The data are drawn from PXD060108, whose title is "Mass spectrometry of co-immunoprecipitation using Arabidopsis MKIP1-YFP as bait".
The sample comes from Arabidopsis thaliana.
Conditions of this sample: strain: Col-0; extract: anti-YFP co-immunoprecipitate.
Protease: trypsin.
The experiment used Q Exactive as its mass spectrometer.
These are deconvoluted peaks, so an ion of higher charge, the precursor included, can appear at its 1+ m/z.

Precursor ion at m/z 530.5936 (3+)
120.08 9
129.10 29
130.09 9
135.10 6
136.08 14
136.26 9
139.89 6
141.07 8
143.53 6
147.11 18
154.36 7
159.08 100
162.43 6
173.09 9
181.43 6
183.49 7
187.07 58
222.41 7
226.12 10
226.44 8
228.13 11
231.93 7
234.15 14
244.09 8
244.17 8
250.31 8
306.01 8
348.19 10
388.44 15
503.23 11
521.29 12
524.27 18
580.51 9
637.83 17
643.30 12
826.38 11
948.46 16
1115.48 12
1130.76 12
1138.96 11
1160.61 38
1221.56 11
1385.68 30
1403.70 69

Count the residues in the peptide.
Its length is 14 residues.

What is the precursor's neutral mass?
Using (m/z − 1.00728) × 3, the mass is 1588.759 Da.

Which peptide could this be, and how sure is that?
DAENLVDKLEDNSK, probability 99%

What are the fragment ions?
129.10,y1-H2O
130.09,y1-NH3
147.11,y1
159.08,a2
187.07,b2
228.13,internal NL
234.15,y2
244.09,internal EN
348.19,y3
524.27,y9++
637.83,y11++
948.46,y8
1160.61,y10
1385.68,y12-H2O
1403.70,y12

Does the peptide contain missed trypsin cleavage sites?
The count is 1, after K8.